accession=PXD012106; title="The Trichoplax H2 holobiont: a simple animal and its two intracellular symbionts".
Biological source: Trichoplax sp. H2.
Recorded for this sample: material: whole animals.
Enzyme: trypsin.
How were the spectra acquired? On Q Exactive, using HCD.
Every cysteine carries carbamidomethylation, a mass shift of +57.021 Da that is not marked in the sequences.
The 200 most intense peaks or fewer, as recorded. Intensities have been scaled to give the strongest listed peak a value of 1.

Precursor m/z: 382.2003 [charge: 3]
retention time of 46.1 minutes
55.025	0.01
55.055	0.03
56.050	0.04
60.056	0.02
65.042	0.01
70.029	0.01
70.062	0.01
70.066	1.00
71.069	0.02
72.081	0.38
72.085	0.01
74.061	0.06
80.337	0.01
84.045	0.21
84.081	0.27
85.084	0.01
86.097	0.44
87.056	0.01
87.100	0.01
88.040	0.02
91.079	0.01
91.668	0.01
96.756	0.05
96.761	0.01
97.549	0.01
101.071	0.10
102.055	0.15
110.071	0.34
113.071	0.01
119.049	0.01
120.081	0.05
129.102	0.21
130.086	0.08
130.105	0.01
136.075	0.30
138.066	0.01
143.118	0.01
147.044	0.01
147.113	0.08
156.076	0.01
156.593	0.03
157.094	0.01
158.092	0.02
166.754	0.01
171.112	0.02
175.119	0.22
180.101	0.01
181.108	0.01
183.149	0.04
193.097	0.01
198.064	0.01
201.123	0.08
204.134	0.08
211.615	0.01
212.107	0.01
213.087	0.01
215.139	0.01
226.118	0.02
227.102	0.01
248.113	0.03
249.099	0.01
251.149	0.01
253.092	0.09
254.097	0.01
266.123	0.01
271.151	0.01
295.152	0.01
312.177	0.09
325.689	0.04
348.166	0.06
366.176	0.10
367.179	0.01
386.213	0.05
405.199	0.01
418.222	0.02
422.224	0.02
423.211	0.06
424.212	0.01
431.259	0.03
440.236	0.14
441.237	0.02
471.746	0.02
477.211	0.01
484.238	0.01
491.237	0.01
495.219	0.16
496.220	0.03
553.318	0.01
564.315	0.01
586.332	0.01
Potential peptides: {"HDIEPLQHR": "very strong"}
PTMs: none
Elemental formula: C49H77N17O15
Monoisotopic mass: 1143.5785 Da
Explained intensity: 61%
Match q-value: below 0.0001
Order not shown by the fragments: H1-D2
Marked peaks: imm(P) (70.066); imm(P) M+1 (71.069); imm(E-18) (84.045); imm(L/I) (86.097); imm(L/I) M+1 (87.100); imm(D) (88.040); imm(Q) (101.071); imm(E) (102.055); imm(H) (110.071); y2^2 (156.593); y2^2 M+1 (157.094); y1-17 (158.092); y1 (175.119); y3-17^2 (212.107); EP internal (227.102); b4^2 (248.113); b2 (253.092); b2 M+1 (254.097); QH internal (266.123); y2-17 (295.152); y2 (312.177); y5^2 (325.689); b3-18 (348.166); b3 (366.176); b3 M+1 (367.179); y3-18 (422.224); y3-17 (423.211); y3-17 M+1 (424.212); y3 (440.236); y3 M+1 (441.237); b4-18 (477.211); b4 (495.219); b4 M+1 (496.220); y4 (553.318)